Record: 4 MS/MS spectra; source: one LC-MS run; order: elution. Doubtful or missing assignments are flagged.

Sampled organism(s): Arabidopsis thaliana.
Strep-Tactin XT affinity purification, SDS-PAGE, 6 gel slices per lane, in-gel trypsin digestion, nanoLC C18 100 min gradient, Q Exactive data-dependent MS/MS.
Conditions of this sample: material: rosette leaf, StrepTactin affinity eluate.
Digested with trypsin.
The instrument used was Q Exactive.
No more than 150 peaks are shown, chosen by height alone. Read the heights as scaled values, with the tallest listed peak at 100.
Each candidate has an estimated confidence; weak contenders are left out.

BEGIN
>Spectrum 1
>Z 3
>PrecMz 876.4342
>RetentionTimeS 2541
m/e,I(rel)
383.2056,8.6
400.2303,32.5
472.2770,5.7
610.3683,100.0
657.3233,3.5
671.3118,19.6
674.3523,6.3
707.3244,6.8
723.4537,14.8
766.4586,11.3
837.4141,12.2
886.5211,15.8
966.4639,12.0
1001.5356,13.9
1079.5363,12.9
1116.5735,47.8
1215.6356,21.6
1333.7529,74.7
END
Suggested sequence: W[Dioxidation]VDKIYELM[Oxidation]DAVDDYIPIPQR, very likely, 85%
Monoisotopic mass: 2626.2625 Da; Precursor error: +6.9 ppm; Intensity explained: 77%; Bond coverage: 12 of 20; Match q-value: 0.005; Neutral mass: 2626.281 Da
Peak labels:
y3-NH3	383.2056
y3	400.2303
y5	610.3683
b5-NH3	657.3233
b10++	671.3118
b5	674.3523
y6	723.4537
b6	837.4141
y7	886.5211
b7	966.4639
y8	1001.5356
b8	1079.5363
y9	1116.5735
y10	1215.6356

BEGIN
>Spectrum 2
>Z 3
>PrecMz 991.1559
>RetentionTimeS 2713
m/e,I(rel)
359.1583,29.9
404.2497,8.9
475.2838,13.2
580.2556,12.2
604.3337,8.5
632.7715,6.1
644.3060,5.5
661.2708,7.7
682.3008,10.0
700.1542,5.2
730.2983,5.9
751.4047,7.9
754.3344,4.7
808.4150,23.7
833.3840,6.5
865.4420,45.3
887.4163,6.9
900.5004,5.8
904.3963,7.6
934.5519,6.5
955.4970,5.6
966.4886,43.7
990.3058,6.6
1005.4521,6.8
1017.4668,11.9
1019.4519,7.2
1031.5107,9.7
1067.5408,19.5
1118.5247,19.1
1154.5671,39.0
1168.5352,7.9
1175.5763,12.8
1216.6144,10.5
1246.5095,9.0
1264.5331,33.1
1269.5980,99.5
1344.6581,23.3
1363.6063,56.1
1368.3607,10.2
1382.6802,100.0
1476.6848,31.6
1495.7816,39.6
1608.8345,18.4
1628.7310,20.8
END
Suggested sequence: NMITGTSQADC[Propionamide]AVLIIDSTTGGFEAGISK, likely, 70%
Neutral mass: 2970.446 Da
Peak labels:
y4	404.2497
y5	475.2838
y6	604.3337
y7	751.4047
y8	808.4150
b8	833.3840
y9	865.4420
y10	966.4886
b10	1019.4519
y11	1067.5408
y12	1154.5671
b12-H2O	1246.5095
b12	1264.5331
y13	1269.5980
b13	1363.6063
y14	1382.6802
b14	1476.6848
y15	1495.7816
y16	1608.8345

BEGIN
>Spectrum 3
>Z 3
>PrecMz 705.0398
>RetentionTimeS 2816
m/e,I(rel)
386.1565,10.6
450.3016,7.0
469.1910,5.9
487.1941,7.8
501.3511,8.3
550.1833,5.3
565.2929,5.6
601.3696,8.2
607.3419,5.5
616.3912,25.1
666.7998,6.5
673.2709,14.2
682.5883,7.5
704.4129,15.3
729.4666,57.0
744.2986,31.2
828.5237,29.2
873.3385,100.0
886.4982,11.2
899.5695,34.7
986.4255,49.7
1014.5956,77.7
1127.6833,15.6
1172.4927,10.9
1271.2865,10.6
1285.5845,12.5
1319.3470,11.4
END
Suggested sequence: [Formyl]-GHYTEGAELIDAVLDVVRK, likely, 80% or GHYT[Formyl]EGAELIDAVLDVVRK, long shot, 5%
Neutral mass: 2112.098 Da
Peak labels (top candidate):
b4-H2O	469.1910
b4	487.1941
y4	501.3511
y6	729.4666
b7	744.2986
y7	828.5237
b8	873.3385
y8	899.5695
b9	986.4255
y9	1014.5956
y10	1127.6833
b12	1285.5845

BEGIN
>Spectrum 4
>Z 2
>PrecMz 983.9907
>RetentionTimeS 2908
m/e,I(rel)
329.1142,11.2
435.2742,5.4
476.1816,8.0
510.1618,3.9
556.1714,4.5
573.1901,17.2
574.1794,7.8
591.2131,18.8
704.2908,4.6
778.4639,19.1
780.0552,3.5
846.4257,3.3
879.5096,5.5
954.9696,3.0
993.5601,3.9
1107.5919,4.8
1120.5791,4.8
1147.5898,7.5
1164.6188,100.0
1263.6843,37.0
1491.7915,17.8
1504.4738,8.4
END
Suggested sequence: [Formyl]-EGNFDLVGNNTPVFFIR, likely, 80%
Neutral mass: 1965.967 Da
Peak labels:
b3	329.1142
y3	435.2742
b4	476.1816
b5-H2O	573.1901
b5-NH3	574.1794
b5	591.2131
b6	704.2908
y6	778.4639
y7	879.5096
y8	993.5601
y9	1107.5919
y10-NH3	1147.5898
y10	1164.6188
y11	1263.6843
y13	1491.7915